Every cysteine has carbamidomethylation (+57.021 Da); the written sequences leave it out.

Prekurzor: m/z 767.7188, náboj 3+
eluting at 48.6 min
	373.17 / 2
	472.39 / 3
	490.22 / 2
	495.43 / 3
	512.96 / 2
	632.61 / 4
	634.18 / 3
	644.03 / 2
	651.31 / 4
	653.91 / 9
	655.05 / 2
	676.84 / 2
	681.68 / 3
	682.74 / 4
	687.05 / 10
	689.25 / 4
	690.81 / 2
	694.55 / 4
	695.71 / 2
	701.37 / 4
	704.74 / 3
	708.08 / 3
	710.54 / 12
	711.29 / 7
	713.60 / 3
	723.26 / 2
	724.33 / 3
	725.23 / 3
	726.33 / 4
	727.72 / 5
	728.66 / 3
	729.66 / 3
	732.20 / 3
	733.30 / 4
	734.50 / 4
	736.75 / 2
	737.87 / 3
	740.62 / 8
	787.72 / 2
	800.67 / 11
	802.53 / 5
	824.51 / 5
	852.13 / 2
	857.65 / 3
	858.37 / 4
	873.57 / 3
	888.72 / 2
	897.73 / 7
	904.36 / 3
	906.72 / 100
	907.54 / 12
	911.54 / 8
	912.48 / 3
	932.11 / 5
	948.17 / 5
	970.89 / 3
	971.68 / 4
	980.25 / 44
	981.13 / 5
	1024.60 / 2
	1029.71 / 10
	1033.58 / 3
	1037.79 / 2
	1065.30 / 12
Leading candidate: ATAVM(+15.99)PDGQFKDISLSEYKGK
Match confidence: very high
PTMs: oxidation on M5; Formula: C101H161N25O34S; Monoisotopic mass: 2300.1358 Da; Share of listed intensity explained: 56%; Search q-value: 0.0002; From protein: Peroxiredoxin-1 (Prdx1, P35700); Neutral mass: 2300.135 Da; Stretches of unproven order: A1-T2, P6-D7, G8-D12, L15-E17, Y18-K21
Assigned peaks: 490.22 b5, 495.43 y4, 653.91 y17 3+, 687.05 b13-H2O 2+ or y18 3+, 710.54 y19 3+, 800.67 y14 2+, 824.51 y7, 906.72 y16 2+, 911.54 y8, 912.48 y8 iso1, 980.25 y17 2+, 1024.60 y9, 1029.71 y18 2+, 1065.30 y19 2+

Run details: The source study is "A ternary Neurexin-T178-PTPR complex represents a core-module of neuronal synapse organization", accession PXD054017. The study covers Mus musculus and Rattus norvegicus. Brain or neuron membrane fractions solubilized in CL-91, affinity-purified, run briefly on SDS-PAGE, lanes cut in two sections, in-gel trypsin digest; nanoLC C18, acetic acid/acetonitrile gradient, Orbitrap Elite (CID top10) or Q Exactive HF-X (HCD top25), positive mode. Protein digestion was performed with trypsin. Fragmentation method: CID. Fragment masses are of low resolution, good to about 0.5 m/z.